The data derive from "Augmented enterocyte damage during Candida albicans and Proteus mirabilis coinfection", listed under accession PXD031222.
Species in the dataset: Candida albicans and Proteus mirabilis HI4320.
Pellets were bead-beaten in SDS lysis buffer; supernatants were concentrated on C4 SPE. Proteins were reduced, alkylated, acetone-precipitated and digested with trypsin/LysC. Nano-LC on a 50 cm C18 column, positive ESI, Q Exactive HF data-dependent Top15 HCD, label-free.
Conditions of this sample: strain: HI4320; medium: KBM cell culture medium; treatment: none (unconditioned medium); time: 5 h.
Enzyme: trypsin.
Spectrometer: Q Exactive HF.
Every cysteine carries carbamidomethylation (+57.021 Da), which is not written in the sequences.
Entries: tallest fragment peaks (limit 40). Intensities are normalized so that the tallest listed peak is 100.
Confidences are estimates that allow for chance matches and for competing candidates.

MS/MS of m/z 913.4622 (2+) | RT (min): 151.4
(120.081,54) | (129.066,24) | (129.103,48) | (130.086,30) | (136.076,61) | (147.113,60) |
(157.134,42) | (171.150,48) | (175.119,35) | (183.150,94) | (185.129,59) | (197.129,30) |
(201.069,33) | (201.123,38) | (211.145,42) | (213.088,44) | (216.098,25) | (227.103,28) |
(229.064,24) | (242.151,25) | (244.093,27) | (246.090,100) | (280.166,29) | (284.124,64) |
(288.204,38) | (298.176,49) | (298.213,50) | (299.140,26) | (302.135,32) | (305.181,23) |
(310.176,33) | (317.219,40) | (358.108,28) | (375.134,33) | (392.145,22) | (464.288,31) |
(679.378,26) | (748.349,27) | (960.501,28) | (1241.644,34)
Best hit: MNEPISLQSFNTFGLK (90%)
Modified residues: none; Calculated monoisotopic mass: 1824.9080 Da; Precursor error: +1.0 ppm; Share of listed intensity explained: 37%; Bonds covered: 7 of 15; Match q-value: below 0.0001; Source protein: UDP-N-acetylenolpyruvoylglucosamine reductase (murB, B4F1H7); Location: 1-16; Taxon: Proteus mirabilis; Neutral mass: 1824.910 Da; Order not shown by the fragments: M1-N2, P4-I5, S6-F10, N11-T12, G14-L15
What each peak is:
(120.081,54) "immonium F" | (129.066,24) "?" | (129.103,48) "y1-H2O" | (130.086,30) "y1-NH3" | (136.076,61) "?" | (147.113,60) "y1" |
(157.134,42) "?" | (171.150,48) "?" | (175.119,35) "?" | (183.150,94) "?" | (185.129,59) "?" | (197.129,30) "?" |
(201.069,33) "?" | (201.123,38) "?" | (211.145,42) "?" | (213.088,44) "?" | (216.098,25) "?" | (227.103,28) "?" |
(229.064,24) "b2-NH3" | (242.151,25) "?" | (244.093,27) "?" | (246.090,100) "b2" | (280.166,29) "int PIS-H2O" | (284.124,64) "?" |
(288.204,38) "?" | (298.176,49) "int PIS" | (298.213,50) "?" | (299.140,26) "?" | (302.135,32) "?" | (305.181,23) "?" |
(310.176,33) "?" | (317.219,40) "y3" | (358.108,28) "b3-NH3" | (375.134,33) "b3" | (392.145,22) "?" | (464.288,31) "y4" |
(679.378,26) "y6" | (748.349,27) "?" | (960.501,28) "?" | (1241.644,34) "y11"